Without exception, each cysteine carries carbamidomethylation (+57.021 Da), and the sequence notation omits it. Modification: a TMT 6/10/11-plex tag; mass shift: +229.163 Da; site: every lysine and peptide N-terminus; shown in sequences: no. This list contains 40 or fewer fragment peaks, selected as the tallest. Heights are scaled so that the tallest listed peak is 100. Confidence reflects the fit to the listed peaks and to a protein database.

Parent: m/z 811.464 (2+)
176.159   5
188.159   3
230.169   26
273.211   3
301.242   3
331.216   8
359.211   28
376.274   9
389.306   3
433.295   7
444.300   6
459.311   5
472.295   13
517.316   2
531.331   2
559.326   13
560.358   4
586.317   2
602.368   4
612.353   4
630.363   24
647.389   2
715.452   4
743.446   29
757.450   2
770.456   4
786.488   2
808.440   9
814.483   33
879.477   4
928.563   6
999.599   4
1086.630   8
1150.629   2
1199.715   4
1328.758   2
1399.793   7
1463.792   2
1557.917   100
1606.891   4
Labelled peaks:
b6	814.48
b5	743.45
b1	359.21
tag ion	230.17
b4	630.36
b2	472.30
b3	559.33
y5	808.44
y1	376.27
a1	331.22
y9-CH4SO	1086.63
y7-CH4SO	928.56
a2	444.30
y2-CH4SO	459.31
a4	602.37
a5	715.45
y6	879.48
y10-CH4SO	1199.72
y3-CH4SO	560.36
y8-CH4SO	999.60
b4-H2O	612.35
y4-CH4SO	647.39
a6	786.49
y9	1150.63
a3	531.33
Peptide: EISALAPSTM[+15.9949]K
Reliability: 0.99
Other candidates: none
Mods: oxidation on M10
Matched intensity: 63%
Bonds covered: 7 of 10
Protein: Actin (NEMVEDRAFT_v1g210933, A7SEA7)
Location: 317-327
Organism: Nematostella vectensis
Stretches of unproven order: P7-M10

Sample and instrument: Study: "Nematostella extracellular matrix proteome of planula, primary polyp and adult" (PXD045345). The biological source of the sample is Nematostella vectensis. Recorded for this sample: material: decellularized mesoglea (extracellular matrix). Enzyme: trypsin. MS instrument: Q Exactive.